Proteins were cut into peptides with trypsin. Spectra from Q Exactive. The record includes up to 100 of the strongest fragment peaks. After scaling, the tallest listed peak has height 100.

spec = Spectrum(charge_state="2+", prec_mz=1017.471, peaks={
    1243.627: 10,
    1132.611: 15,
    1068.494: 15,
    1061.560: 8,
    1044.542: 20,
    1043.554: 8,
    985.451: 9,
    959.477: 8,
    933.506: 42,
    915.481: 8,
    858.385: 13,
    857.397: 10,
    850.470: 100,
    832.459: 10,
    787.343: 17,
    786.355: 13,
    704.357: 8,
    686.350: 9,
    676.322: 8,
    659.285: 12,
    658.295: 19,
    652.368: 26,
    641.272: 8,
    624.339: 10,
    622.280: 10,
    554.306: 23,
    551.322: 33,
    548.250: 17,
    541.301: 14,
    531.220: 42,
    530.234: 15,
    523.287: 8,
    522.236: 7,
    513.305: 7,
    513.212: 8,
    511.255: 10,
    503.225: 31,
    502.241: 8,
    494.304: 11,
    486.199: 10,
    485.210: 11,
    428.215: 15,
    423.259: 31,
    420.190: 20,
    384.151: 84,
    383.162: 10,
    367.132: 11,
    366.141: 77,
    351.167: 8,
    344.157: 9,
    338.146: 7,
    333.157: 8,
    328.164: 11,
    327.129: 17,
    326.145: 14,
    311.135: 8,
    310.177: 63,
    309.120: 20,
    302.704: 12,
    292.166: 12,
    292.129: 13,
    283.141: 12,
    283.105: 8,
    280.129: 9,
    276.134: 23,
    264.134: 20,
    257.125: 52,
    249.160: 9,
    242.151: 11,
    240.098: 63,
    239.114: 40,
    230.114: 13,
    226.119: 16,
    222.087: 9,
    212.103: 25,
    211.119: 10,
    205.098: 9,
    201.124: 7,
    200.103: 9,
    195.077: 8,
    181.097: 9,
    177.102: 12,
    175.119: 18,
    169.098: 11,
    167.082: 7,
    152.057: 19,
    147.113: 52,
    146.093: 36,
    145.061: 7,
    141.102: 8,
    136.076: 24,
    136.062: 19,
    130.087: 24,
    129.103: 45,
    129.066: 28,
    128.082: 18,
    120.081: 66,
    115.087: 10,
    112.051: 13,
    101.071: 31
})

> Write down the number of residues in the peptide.
It has 18 residues.

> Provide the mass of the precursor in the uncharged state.
The neutral mass is 2032.927 Da, from (m/z − 1.00728) × 2.

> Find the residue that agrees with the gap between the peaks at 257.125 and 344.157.
With a residue mass of 87.032, serine (S) matches the gap of 87.032.

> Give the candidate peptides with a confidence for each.
#1 QQSGFQQAQT(ph)PTTGALYK (confident)

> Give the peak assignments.
101.071 → a1
120.081 → Imm-F
129.066 → int GA
129.103 → y1-H2O
130.087 → y1-NH3
136.076 → Imm-Y
145.061 → int SG
147.113 → y1
177.102 → int GF-CO
200.103 → int QA
205.098 → int GF
212.103 → int TGA-H2O
230.114 → int TGA
239.114 → b2-H2O
240.098 → b2-NH3
242.151 → int GAL
257.125 → b2
276.134 → int FQ
292.129 → int SGF
292.166 → y2-H2O
310.177 → y2
326.145 → b3-H2O
327.129 → b3-NH3
328.164 → int QQA
333.157 → int GFQ
344.157 → b3
384.151 → b4-NH3
420.190 → int QSGF
423.259 → y3
428.215 → int PTTGA
494.304 → y4
530.234 → b5-H2O
531.220 → b5-NH3
541.301 → int PTTGAL
548.250 → b5
551.322 → y5
652.368 → y6
658.295 → b6-H2O
659.285 → b6-NH3
786.355 → b7-H2O
787.343 → b7-NH3
832.459 → y8-H2O
850.470 → y8
857.397 → b8-H2O
933.506 → y9-H3PO4
985.451 → b9-H2O
1061.560 → y10-H3PO4
1132.611 → y11-H3PO4

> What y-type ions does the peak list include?
y1, y2, y3, y4, y5, y6 and y8.